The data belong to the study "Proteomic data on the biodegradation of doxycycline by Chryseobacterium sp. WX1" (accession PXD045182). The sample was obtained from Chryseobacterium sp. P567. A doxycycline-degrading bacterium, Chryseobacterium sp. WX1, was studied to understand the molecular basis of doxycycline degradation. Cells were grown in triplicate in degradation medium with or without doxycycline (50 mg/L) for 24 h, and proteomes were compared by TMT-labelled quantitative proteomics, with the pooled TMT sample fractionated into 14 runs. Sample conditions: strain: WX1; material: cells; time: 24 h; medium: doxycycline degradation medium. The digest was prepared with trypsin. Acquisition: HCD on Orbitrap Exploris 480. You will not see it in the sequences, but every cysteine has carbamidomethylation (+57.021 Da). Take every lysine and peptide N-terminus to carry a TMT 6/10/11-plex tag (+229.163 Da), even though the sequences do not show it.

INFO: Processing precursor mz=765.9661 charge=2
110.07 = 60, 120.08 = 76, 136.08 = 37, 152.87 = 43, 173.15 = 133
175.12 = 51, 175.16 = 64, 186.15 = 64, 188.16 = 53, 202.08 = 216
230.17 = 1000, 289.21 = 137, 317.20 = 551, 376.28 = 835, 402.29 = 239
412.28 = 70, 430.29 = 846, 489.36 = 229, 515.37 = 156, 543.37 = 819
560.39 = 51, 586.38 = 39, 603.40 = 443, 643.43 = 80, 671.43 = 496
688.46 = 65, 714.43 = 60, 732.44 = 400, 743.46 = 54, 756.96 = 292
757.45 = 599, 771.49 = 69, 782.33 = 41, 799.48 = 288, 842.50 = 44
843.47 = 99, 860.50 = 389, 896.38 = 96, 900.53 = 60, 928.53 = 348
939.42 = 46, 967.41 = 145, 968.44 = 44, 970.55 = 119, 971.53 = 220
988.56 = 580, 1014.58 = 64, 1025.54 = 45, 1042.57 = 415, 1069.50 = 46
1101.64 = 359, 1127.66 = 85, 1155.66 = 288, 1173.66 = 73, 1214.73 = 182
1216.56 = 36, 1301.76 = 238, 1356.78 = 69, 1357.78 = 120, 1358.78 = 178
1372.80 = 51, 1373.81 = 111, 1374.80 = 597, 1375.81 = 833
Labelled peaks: 376.28 y1, 489.36 y2, 603.40 y3, 732.44 y4, 860.50 y5, 988.56 y6, 1101.64 y7, 1214.73 y8, 317.20 b1, 430.29 b2, 543.37 b3, 671.43 b4, 799.48 b5, 928.53 b6, 1042.57 b7, 1155.66 b8, 586.38 y3-NH3, 714.43 y4-H2O, 842.50 y5-H2O, 843.47 y5-NH3, 970.55 y6-H2O, 971.53 y6-NH3, 412.28 b2-H2O, 1025.54 b7-NH3, 289.21 a1, 402.29 a2, 515.37 a3, 643.43 a4, 771.49 a5, 900.53 a6, 1014.58 a7, 1127.66 a8, 756.96 precursor-H2O++, 757.45 precursor-NH3++, 230.17 tag ion
Assignment: SLIQQENIK
Certainty: 99%
Competing matches: none in contention
Modifications: only the fixed ones; Molecular formula: C62[13C]8H121N15[15N]2O20; Intensity explained: 75%; From protein: Amino acid adenylation domain-containing protein (EU348_18460, A0A411DRQ5); Residues: 453-461; Neutral mass: 1529.918 Da